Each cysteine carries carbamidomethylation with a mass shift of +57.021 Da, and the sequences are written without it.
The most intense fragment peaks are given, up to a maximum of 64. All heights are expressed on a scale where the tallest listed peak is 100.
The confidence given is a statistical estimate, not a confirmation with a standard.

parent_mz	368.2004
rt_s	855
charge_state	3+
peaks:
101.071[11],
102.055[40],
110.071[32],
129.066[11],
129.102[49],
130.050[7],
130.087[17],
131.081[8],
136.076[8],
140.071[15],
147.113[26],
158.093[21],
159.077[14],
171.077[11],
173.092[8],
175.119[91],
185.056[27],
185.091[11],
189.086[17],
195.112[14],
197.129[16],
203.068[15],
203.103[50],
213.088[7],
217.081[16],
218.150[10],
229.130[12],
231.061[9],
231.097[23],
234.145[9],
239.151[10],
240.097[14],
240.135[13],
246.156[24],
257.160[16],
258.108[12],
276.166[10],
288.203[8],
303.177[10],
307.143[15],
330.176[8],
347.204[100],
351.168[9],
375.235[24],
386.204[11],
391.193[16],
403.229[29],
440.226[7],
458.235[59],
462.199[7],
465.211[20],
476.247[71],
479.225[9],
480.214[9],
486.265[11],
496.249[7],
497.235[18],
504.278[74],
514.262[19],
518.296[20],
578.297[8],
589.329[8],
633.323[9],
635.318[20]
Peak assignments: 101.071 is imm Q | 102.055 is imm E | 158.093 is y1-NH3+ | 175.119 is y1+ | 185.091 is b3-NH3++ | 229.130 is y2-NH3+ | 239.151 is b2-H2O+ | 240.135 is b2-NH3+ | 246.156 is y2+ | 257.160 is b2+ | 330.176 is y3-NH3+ | 347.204 is y3+ | 386.204 is b3+ | 458.235 is y4-H2O+ | 476.247 is y4+ | 486.265 is a4+ | 496.249 is b4-H2O+ | 497.235 is b4-NH3+ | 514.262 is b4+ | 589.329 is y5+
Top candidate: KQEQLETAR
Confidence: 99%
Competing matches: none found
Modifications: none
Formula: C45H79N15O17
Calculated mass: 1101.5778 Da
Precursor mass error: +1.4 ppm
Backbone bonds with an ion: 7 of 8
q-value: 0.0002

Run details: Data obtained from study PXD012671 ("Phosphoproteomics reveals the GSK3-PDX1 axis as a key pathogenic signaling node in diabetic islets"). Species in the dataset: Homo sapiens and Mus musculus. The sample: material: pancreatic islets. enzyme=trypsin. Setup: Q Exactive, HCD.